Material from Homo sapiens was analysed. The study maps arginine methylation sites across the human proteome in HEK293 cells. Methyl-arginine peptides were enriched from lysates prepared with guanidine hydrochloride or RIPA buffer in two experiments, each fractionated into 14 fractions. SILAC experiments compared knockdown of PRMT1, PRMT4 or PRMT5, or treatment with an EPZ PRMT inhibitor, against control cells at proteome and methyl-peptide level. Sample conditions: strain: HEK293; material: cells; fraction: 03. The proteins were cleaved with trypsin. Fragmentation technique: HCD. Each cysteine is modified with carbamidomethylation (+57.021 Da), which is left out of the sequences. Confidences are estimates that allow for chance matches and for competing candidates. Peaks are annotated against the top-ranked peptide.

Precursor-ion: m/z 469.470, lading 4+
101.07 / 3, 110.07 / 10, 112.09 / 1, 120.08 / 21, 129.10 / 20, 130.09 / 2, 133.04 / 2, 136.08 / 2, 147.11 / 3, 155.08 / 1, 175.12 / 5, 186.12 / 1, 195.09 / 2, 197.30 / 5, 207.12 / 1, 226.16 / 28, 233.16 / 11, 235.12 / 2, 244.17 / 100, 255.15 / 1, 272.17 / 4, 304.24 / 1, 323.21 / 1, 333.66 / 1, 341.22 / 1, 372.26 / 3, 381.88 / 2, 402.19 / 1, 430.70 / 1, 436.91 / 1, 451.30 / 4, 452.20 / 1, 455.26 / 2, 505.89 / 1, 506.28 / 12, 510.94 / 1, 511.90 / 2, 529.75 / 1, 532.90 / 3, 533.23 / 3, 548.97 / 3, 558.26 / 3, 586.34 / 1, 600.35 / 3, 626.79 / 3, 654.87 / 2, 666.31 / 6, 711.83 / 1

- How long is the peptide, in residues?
  Number of residues: 16.

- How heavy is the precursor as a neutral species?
  M = (m/z − 1.00728) × 4 = 1873.851 Da.

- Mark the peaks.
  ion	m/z
y1	175.12
y2	272.17
y4	506.28
y5	666.31
y5(2+)	333.66
y6(2+)	402.19
y7(2+)	430.70
y9(2+)	529.75
y10(2+)	558.26
y11(2+)	626.79
y2-NH3	255.15
a2	233.16
imm(Q)	101.07
imm(H)	110.07
imm(R-NH3)	112.09
imm(F)	120.08
imm(C(cam))	133.04

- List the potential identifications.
  FIQSM[Oxidation]HGPTGHCPHPR, probability 99%

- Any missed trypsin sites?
  No, none.

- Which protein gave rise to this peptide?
  C-Maf-inducing protein (CMIP, Q8IY22), residues 307 to 322.